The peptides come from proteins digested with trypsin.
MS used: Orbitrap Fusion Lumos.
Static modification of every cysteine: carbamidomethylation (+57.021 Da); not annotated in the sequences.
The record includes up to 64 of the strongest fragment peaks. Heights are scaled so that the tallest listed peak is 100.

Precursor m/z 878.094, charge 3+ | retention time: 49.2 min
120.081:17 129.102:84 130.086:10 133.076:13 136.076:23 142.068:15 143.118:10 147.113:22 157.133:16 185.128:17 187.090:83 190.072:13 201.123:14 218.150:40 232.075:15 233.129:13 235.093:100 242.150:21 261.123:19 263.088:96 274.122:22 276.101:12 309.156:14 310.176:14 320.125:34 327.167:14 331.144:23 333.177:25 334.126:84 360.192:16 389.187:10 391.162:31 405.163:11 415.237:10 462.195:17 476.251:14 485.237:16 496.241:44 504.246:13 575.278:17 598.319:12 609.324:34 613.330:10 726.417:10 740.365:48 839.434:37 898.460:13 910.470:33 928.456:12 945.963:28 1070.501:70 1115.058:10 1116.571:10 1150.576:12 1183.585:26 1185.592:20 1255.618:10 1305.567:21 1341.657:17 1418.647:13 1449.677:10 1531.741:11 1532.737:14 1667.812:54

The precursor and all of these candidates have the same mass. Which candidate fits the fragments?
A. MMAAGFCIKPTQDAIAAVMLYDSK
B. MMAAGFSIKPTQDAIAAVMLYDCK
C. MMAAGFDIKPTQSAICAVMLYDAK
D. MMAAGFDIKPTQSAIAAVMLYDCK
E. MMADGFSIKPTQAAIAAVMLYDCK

C; MMAAGFDIKPTQSAICAVMLYDAK. Matching the b and y ions to the spectrum gives 5 for A, 8 for B, 18 for C, 11 for D and 7 for E.

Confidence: 0.99
Fragment annotation: y1 at 147.113 | y2 at 218.150 | y3 at 333.177 | y4 at 496.241 | y5 at 609.324 | y6 at 740.365 | y7 at 839.434 | y8 at 910.470 | y9 at 1070.501 | y10 at 1183.585 | y12 at 1341.657 | y15 at 1667.812 | y16^2+ at 898.460 | y22^2+ at 1185.592 | b2 at 263.088 | b3 at 334.126 | b4 at 405.163 | b14 at 1449.677 | y1-18 at 129.102 | y1-17 at 130.086 | y2-17 at 201.123 | a2 at 235.093 | internal AI-28 at 157.133 | internal AI at 185.128 | internal CA at 232.075 | internal IC at 274.122 | internal PTQ-18 at 309.156 | internal GFD at 320.125 | internal PTQ at 327.167 | internal CAV at 331.144 | internal AGFD at 391.162 | internal AVML at 415.237 | internal PTQSA at 485.237 | internal PTQSAI at 598.319 | immonium F at 120.081 | immonium Y at 136.076